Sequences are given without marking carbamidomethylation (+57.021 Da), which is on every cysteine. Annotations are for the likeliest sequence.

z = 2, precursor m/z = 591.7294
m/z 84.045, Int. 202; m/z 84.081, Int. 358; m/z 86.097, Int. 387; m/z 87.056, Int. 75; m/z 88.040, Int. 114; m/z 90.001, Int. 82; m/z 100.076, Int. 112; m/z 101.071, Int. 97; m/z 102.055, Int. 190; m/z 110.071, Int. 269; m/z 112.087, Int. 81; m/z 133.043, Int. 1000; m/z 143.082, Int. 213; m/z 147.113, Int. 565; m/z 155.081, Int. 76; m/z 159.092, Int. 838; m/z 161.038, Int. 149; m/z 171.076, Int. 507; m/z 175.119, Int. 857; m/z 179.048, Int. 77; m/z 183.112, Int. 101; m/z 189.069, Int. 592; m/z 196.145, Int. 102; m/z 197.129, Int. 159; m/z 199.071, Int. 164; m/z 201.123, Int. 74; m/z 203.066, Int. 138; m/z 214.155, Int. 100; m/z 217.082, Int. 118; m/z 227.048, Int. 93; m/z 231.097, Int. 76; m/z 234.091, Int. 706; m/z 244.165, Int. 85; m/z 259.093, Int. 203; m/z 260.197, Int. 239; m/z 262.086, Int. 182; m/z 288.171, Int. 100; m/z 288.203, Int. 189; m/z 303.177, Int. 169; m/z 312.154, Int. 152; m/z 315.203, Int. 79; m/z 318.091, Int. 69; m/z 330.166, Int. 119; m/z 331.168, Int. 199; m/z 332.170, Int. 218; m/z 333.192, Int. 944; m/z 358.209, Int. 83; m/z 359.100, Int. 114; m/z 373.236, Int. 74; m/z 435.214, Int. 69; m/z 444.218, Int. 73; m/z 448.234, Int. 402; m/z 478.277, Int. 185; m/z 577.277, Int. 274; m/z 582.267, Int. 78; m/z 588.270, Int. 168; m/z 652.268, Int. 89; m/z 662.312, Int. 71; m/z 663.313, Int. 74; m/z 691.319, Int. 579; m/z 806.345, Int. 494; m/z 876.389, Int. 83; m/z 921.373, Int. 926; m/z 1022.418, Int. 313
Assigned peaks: 84.045 Imm-E-H2O | 86.097 Imm-L/I | 87.056 Imm-N | 88.040 Imm-D | 102.055 Imm-E | 112.087 Imm-R-NH3 | 133.043 a1 | 175.119 y1 | 199.071 int. TD-H2O | 217.082 int. TD | 234.091 a2 | 262.086 b2 | 288.203 y2 | 359.100 b3-H2O | 448.234 y3 | 577.277 y4 | 691.319 y5 | 806.345 y6 | 921.373 y7 | 1022.418 y8
Suggested sequence: CTDDNECLR (prob. 99%)
Modifications: only the fixed ones
Precursor mass error: +0.1 ppm
Intensity explained: 47%
Bond coverage: 8 of 8
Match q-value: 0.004
Measured neutral mass: 1181.444 Da
Residues the ladder does not order: none

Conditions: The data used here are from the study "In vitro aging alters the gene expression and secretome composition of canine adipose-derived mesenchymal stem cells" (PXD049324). organism=Canis lupus familiaris. Conditions of this sample: strain: adipose-derived mesenchymal stem cells; material: secretome (conditioned culture medium); health: healthy donor; medium: serum-free DMEM low glucose, 48 h; extract: TCA/deoxycholate protein precipitation, trypsin digest. Digestion of the proteins employed trypsin. The measurements were made on Q Exactive Plus.